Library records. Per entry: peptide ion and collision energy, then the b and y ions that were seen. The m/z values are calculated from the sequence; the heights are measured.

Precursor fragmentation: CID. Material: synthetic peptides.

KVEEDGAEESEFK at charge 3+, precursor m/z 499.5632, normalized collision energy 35
147.113, 0.04 [y1]
179.110, 0.01 [b3++]
212.116, 0.01 [y3++]
228.171, 0.04 [b2]
255.632, 0.01 [y4++]
294.181, 0.30 [y2]
301.145, 0.01 [b5++]
320.153, 0.17 [y5++]
329.656, 0.06 [b6++]
357.213, 0.15 [b3]
365.174, 0.47 [b7++]
384.674, 0.48 [y6++]
423.224, 0.17 [y3]
429.696, 0.48 [b8++]
448.703, 0.07 [y8++]
486.256, 0.13 [b4]
506.217, 0.01 [y9++]
510.256, 0.59 [y4]
537.733, 0.12 [b10++]
570.738, 0.03 [y10++]
601.283, 0.13 [b5]
602.254, 0.18 [b11++]
635.260, 0.02 [y11++]
639.298, 1.00 [y5]
658.304, 0.52 [b6]
675.788, 0.33 [b12++]
684.794, 0.03 [y12++]
729.341, 0.62 [b7]
768.341, 0.64 [y6]
839.378, 0.02 [y7]
858.384, 0.13 [b8]
896.400, 0.01 [y8]
987.427, 0.01 [b9]
1140.469, 0.01 [y10]
1203.501, 0.01 [b11]

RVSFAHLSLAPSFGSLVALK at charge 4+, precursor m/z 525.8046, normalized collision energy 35
147.113, 0.01 [y1]
166.121, 0.01 [y3++]
172.108, 0.01 [b3++]
233.463, 0.01 [b6+++]
256.177, 0.01 [b2]
260.197, 0.04 [y2]
271.157, 0.01 [b7+++]
272.197, 0.02 [y5++]
281.161, 0.01 [b5++]
300.168, 0.01 [b8+++]
315.713, 0.04 [y6++]
331.234, 0.12 [y3]
343.209, 0.01 [b3]
344.224, 0.10 [y7++]
349.690, 0.06 [b6++]
361.542, 0.01 [b10+++]
393.893, 0.05 [b11+++]
406.232, 0.06 [b7++]
417.758, 0.25 [y8++]
422.903, 0.16 [b12+++]
430.302, 0.27 [y4]
449.748, 0.03 [b8++]
461.274, 0.01 [y9++]
471.926, 0.11 [b13+++]
490.933, 0.55 [b14+++]
506.290, 0.19 [b9++]
509.800, 0.12 [y10++]
513.968, 0.33 [y15+++]
519.944, 0.06 [b15+++]
537.647, 0.01 [y16+++]
541.809, 1.00 [b10++]
543.386, 0.22 [y5]
557.639, 0.08 [b16+++]
561.314, 0.02 [b5]
590.661, 0.22 [b17+++]
614.340, 0.26 [b18+++]
615.680, 0.03 [y18+++]
630.419, 0.20 [y6]
633.851, 0.36 [b12++]
652.035, 0.05 [b19+++]
687.440, 0.67 [y7]
698.373, 0.12 [b6]
701.919, 0.01 [y14++]
707.385, 0.19 [b13++]
735.896, 0.10 [b14++]
770.448, 0.19 [y15++]
779.412, 0.09 [b15++]
811.457, 0.01 [b7]
834.508, 0.05 [y8]
835.954, 0.04 [b16++]
885.489, 0.01 [b17++]
898.489, 0.01 [b8]
921.007, 0.01 [b18++]
921.540, 0.05 [y9]
977.549, 0.01 [b19++]
1011.573, 0.01 [b9]
1018.593, 0.01 [y10]
1082.611, 0.01 [b10]

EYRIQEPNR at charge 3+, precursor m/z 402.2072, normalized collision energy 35
145.085, 0.01 [y2++]
175.119, 0.01 [y1]
193.611, 0.37 [y3++]
225.111, 0.01 [b3++]
258.132, 0.31 [y4++]
281.653, 0.01 [b4++]
289.162, 0.05 [y2]
293.113, 0.01 [b2]
322.162, 0.23 [y5++]
345.682, 0.02 [b5++]
378.704, 0.01 [y6++]
386.215, 1.00 [y3]
410.203, 0.01 [b6++]
449.214, 0.01 [b3]
458.730, 0.01 [b7++]
515.257, 0.49 [y4]
538.286, 0.01 [y8++]
562.298, 0.02 [b4]
643.316, 0.02 [y5]
690.357, 0.01 [b5]
819.400, 0.01 [b6]

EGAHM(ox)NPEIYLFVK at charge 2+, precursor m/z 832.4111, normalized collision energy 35
246.181, 0.06 [y2]
258.108, 0.01 [b3]
377.153, 0.17 [b7++]
393.250, 0.21 [y3]
395.167, 0.13 [b4]
441.674, 0.02 [b8++]
456.265, 0.01 [y7++]
498.216, 0.07 [b9++]
506.334, 0.19 [y4]
542.203, 0.15 [b5]
561.813, 0.01 [y9++]
579.748, 0.23 [b10++]
635.331, 0.03 [y10++]
636.290, 0.32 [b11++]
656.246, 0.19 [b6]
669.397, 0.43 [y5]
703.860, 0.95 [y11++]
709.824, 0.30 [b12++]
739.379, 0.22 [y12++]
753.298, 0.05 [b7]
759.358, 0.12 [b13++]
767.890, 0.98 [y13++]
782.481, 0.30 [y6]
882.341, 0.09 [b8]
911.524, 0.05 [y7]
995.425, 0.25 [b9]
1008.576, 1.00 [y8]
1122.619, 0.80 [y9]
1158.488, 0.18 [b10]
1269.655, 0.50 [y10]
1271.573, 0.27 [b11]
1406.714, 0.01 [y11]
1418.641, 0.19 [b12]
1517.709, 0.16 [b13]
1534.772, 0.01 [y13]

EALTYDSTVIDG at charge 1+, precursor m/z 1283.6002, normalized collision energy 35
403.219, 0.02 [y4]
415.219, 0.02 [b4]
504.266, 0.01 [y5]
578.282, 0.04 [b5]
591.298, 0.01 [y6]
693.309, 0.14 [b6]
706.325, 0.04 [y7]
780.341, 0.16 [b7]
869.389, 0.05 [y8]
881.389, 0.17 [b8]
970.436, 0.07 [y9]
980.457, 1.00 [b9]
1083.520, 0.04 [y10]
1093.541, 0.80 [b10]
1154.558, 0.02 [y11]
1208.568, 0.78 [b11]

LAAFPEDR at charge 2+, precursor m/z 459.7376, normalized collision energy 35
175.119, 0.01 [y1]
185.128, 0.30 [b2]
256.166, 0.18 [b3]
258.624, 0.06 [y4++]
290.146, 0.05 [y2]
332.158, 0.05 [y5++]
367.677, 0.05 [y6++]
403.196, 0.43 [y7++]
403.234, 0.43 [b4]
419.188, 0.02 [y3]
500.287, 0.02 [b5]
516.241, 1.00 [y4]
629.329, 0.02 [b6]
663.310, 0.33 [y5]
734.347, 0.81 [y6]
744.356, 0.01 [b7]
805.384, 0.06 [y7]

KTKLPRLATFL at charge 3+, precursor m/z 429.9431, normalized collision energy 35
132.102, 0.08 [y1]
230.150, 0.01 [b2]
236.168, 0.01 [b4++]
279.170, 0.05 [y2]
358.245, 0.01 [b3]
362.745, 0.01 [b6++]
380.218, 0.03 [y3]
409.250, 0.02 [y7++]
419.287, 0.01 [b7++]
451.255, 0.01 [y4]
454.806, 0.02 [b8++]
471.329, 0.01 [b4]
505.329, 0.10 [b9++]
529.840, 0.01 [y9++]
564.339, 0.01 [y5]
578.864, 1.00 [b10++]
720.440, 0.01 [y6]
724.483, 0.01 [b6]
817.493, 0.01 [y7]
908.604, 0.01 [b8]
930.577, 0.01 [y8]
1009.652, 0.01 [b9]
1058.672, 0.01 [y9]